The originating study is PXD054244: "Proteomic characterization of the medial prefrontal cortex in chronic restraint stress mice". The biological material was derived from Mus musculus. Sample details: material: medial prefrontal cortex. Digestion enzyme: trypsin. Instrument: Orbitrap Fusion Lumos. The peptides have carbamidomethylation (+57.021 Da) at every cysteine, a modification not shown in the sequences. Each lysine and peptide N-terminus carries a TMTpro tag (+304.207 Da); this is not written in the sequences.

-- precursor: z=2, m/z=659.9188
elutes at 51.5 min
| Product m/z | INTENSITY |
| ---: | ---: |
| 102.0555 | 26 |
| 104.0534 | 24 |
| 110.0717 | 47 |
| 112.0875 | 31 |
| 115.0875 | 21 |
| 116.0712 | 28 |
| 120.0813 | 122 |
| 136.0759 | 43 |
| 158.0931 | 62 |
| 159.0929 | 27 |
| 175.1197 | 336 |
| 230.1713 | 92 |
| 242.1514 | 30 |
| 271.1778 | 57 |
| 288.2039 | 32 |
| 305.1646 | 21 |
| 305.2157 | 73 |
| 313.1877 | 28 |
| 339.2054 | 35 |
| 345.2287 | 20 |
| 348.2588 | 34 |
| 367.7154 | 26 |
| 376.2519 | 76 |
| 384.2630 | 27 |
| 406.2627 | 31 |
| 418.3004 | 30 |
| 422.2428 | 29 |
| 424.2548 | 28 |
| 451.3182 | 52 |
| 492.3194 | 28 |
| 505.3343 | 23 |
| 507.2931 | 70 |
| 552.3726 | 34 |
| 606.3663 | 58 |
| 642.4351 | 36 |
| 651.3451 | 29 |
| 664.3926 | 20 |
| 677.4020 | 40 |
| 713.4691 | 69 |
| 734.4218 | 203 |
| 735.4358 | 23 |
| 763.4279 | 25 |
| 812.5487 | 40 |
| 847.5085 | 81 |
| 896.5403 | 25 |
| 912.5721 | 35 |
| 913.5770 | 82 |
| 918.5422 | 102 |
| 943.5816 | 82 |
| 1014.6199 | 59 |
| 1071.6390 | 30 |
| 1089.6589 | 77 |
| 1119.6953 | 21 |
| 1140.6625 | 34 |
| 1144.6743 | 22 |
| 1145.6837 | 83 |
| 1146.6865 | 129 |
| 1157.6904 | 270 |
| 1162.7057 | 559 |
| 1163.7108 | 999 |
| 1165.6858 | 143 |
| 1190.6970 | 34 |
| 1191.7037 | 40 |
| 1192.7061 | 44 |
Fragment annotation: 104.0534 -> imm. M; 112.0875 -> imm. R-NH3; 158.0931 -> y1-NH3; 175.1197 -> y1; 242.1514 -> int(AGL); 271.1778 -> y2-NH3; 288.2039 -> y2; 305.2157 -> tag ion; 313.1877 -> int(AGLA); 348.2588 -> a1; 376.2519 -> b1; 384.2630 -> y3-NH3; 507.2931 -> b2; 606.3663 -> b3; 642.4351 -> y6; 677.4020 -> b4; 713.4691 -> y7; 734.4218 -> b5; 812.5487 -> y8; 847.5085 -> b6; 918.5422 -> b7; 943.5816 -> y9
Candidate peptides:
1. AMVAGLALLR (almost certain)
Modifications: only the fixed ones; Molecular formula: C53[13C]7H108N14[15N]2O14S; Error: +7.8 ppm; Share of listed intensity explained: 31%; Backbone bonds with an ion: 9 of 9